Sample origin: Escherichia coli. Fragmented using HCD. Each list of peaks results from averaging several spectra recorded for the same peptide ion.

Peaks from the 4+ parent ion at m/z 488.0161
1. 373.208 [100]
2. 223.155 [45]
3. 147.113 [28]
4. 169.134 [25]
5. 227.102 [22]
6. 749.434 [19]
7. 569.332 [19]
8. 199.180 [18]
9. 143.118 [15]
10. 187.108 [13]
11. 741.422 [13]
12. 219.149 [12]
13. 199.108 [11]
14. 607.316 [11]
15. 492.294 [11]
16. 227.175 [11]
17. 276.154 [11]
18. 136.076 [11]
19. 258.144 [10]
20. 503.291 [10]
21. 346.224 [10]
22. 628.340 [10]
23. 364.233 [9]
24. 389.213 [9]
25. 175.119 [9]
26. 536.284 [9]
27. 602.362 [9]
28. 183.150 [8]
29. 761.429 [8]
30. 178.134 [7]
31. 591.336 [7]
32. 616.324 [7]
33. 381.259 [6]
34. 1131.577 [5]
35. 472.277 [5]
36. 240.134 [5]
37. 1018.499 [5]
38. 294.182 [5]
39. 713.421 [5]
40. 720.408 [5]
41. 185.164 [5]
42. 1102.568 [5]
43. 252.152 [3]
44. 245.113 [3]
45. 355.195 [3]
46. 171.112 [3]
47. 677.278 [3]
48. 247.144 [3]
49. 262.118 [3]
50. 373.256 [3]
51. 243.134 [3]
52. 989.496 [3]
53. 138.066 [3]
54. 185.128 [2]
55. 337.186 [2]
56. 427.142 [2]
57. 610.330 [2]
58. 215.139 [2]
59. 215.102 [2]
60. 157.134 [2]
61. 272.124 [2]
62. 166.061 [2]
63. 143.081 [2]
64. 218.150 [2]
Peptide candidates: {"HILQVC[+57.0215]EHLHIPVPEK": "90%"}
Modifications: carbamidomethylation on C6
Elemental formula: C88H141N25O23S
Bond coverage: 7 of 15
From protein: Xylose operon regulatory protein (xylR, P0ACI3)
Residues: 197-212
Stretches of unproven order: H1-L3, V5-I11
Ion assignments: 147.113 -> y1 | 187.108 -> y3^2 | 199.108 -> int PE-CO | 199.180 -> int IL-CO | 223.155 -> a2 | 227.102 -> int PE | 227.175 -> int IL | 258.144 -> y2-H2O | 276.154 -> y2 | 294.182 -> int PVP | 346.224 -> b3-H2O | 355.195 -> y3-H2O | 364.233 -> b3 | 373.208 -> y3 | 427.142 -> int C[+57.0215]EH | 472.277 -> y4 | 492.294 -> b4 | 569.332 -> y5